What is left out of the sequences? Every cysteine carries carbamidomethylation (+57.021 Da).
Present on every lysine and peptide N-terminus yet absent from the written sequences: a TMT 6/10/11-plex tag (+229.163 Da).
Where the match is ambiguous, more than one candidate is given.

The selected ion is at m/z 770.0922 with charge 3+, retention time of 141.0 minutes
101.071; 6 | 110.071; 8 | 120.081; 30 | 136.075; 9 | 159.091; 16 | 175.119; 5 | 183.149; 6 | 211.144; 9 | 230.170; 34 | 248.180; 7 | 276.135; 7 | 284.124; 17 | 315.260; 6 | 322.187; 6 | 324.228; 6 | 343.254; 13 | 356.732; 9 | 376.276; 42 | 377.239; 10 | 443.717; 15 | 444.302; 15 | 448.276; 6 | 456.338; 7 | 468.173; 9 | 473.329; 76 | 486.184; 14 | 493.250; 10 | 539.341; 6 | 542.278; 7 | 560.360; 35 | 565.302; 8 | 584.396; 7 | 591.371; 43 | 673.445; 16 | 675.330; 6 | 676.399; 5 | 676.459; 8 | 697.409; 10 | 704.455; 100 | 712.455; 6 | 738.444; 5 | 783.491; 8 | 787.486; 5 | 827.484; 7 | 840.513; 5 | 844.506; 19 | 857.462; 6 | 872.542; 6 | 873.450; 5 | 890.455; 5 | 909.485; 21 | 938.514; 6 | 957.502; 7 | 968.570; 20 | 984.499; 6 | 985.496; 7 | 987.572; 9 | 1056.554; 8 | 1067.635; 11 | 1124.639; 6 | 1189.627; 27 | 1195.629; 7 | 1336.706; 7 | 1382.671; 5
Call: ITFIPADSDFQGNLSPK (near certain)
Mods: only the fixed ones
Chemical formula: C100[13C]8H168N22[15N]2O31
Calculated monoisotopic mass: 2307.2516 Da
Precursor mass error: +1.4 ppm
Protein: Barttin CLCNK type accessory subunit beta (BSND, A0ABI7ZR43)
Residues: 60-76
Organism: Felis catus
Residues whose order the peaks leave open: P5-A6, S8-D9
Labelled peaks: 376.276 y1 +K | 473.329 y2 +P | 560.360 y3 +S | 673.445 y4 +L | 787.486 y5 +N | 844.506 y6 +G | 343.254 b1 +I | 444.302 b2 +T | 591.371 b3 +F | 704.455 b4 +I | 872.542 b6 +PA | 987.572 b7 +D | 1189.627 b9 +SD | 1336.706 b10 +F | 827.484 y6-NH3 | 783.491 b5-H2O | 315.260 a1 | 676.459 a4 | 183.149 IP-CO internal | 211.144 IP internal | 276.135 FQ internal | 284.124 PAD internal | 486.184 PADSD internal | 101.071 imm(Q) | 120.081 imm(F) | 230.170 intact tag
Likely also present: IIQQAGQVWFPDSAYK, 3+, precursor 770.43. Ions: 456.338 b2 | 539.341 y2 | 584.396 b3 | 697.409 y4 | 712.455 b4 | 840.513 b6 | 909.485 y6 | 968.570 b7 | 1056.554 y7 | 1067.635 b8

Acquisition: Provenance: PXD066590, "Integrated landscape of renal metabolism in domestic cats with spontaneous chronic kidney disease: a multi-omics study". The sample was prepared from Felis catus. Recorded for this sample: material: kidney medulla. Protease used: trypsin. Note that the instrument was Orbitrap Fusion Lumos.